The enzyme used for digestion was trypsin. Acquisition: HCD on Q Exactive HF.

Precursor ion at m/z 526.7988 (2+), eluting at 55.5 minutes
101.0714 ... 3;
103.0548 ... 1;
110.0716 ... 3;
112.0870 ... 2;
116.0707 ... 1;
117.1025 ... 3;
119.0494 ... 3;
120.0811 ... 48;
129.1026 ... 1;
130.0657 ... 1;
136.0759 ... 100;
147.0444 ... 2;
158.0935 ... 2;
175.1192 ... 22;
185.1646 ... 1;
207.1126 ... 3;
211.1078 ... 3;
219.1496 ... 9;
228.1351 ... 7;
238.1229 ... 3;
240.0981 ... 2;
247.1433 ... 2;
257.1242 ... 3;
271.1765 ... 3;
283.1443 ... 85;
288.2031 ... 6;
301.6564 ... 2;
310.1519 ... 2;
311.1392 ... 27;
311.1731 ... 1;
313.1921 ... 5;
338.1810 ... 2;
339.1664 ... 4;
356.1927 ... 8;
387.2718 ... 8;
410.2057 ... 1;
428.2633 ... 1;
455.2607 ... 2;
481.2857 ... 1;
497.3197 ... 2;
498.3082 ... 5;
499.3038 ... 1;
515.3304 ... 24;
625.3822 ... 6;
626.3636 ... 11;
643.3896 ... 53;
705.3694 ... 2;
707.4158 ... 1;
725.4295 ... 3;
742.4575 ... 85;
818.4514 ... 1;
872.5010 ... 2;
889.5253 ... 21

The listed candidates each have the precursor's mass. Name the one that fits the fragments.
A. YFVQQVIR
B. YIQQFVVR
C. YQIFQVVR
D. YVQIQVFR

Chosen: A (YFVQQVIR). Looking at matched b and y ions, we get 9 for A, 2 for B, 2 for C and 2 for D.

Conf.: confident
Annotation:
- imm. Q, 101.0714
- imm. R-NH3, 112.0870
- imm. F, 120.0811
- imm. Y, 136.0759
- y1-NH3, 158.0935
- y1, 175.1192
- internal FV-CO, 219.1496
- internal VQ, 228.1351
- internal FV, 247.1433
- internal QQ, 257.1242
- y2-NH3, 271.1765
- a2, 283.1443
- y2, 288.2031
- b2, 311.1392
- internal VQQ, 356.1927
- y3, 387.2718
- b3, 410.2057
- internal VQQV, 455.2607
- y4-H2O, 497.3197
- y4-NH3, 498.3082
- y4, 515.3304
- y5-NH3, 626.3636
- y5, 643.3896
- y6-NH3, 725.4295
- y6, 742.4575
- y7-NH3, 872.5010
- y7, 889.5253